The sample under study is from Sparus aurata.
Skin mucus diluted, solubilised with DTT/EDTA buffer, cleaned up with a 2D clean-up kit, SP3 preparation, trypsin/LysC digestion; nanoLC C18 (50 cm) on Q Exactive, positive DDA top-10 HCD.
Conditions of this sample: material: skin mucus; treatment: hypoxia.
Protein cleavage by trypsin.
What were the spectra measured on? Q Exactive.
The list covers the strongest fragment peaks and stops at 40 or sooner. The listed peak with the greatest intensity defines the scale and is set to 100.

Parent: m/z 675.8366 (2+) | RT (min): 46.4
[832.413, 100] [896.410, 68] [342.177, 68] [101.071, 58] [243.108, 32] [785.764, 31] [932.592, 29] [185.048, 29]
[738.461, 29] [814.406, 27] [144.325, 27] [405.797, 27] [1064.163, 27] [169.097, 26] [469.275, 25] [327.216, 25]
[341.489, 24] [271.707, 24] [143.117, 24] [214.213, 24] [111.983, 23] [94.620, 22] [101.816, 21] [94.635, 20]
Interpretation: VNQIGTVTESM[Oxidation]R [weak]
Assignments:
896.410 → y(8)
342.177 → b(3)
832.413 → y(8)-CH4SO
101.071 → imm. Q